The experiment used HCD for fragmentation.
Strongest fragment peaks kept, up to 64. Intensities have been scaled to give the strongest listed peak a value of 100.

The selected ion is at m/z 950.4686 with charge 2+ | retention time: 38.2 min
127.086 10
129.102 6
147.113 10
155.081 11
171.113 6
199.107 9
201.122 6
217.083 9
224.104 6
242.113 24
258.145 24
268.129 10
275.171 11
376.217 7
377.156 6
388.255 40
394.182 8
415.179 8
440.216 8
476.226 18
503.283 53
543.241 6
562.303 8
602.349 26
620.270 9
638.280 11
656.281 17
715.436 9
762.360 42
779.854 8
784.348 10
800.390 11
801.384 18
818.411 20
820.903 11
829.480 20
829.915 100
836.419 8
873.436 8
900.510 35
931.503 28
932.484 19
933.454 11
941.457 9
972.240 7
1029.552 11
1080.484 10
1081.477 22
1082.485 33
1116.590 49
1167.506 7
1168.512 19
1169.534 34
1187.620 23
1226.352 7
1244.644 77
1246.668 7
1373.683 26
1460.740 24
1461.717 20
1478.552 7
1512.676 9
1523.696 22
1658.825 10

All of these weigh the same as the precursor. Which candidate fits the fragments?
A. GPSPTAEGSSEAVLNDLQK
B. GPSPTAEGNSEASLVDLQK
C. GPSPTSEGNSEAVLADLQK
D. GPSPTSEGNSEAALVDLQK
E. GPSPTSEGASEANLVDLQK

E fits best. Matched b and y ions by option: 17 for A, 14 for B, 16 for C, 18 for D and 23 for E.

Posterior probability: 0.99
Peak assignments:
| m/z | ion |
|---|---|
| 127.086 | a2 |
| 129.102 | y1-H2O |
| 147.113 | y1 |
| 155.081 | b2 |
| 171.113 | internal-PT-CO |
| 199.107 | internal-PT |
| 217.083 | internal-SE |
| 224.104 | b3-H2O |
| 242.113 | b3 |
| 258.145 | y2-NH3 |
| 275.171 | y2 |
| 388.255 | y3 |
| 415.179 | internal-PTSE |
| 440.216 | b5 |
| 503.283 | y4 |
| 543.241 | internal-PTSEGA |
| 602.349 | y5 |
| 638.280 | b7-H2O |
| 656.281 | b7 |
| 715.436 | y6 |
| 784.348 | b9 |
| 820.903 | y16-H2O++ |
| 829.480 | y7 |
| 829.915 | y16++ |
| 873.436 | y17++ |
| 900.510 | y8 |
| 941.457 | p-H2O++ |
| 1029.552 | y9 |
| 1116.590 | y10 |
| 1167.506 | b13-H2O |
| 1187.620 | y11 |
| 1244.644 | y12 |
| 1373.683 | y13 |
| 1460.740 | y14 |
| 1512.676 | b16 |
| 1658.825 | y16 |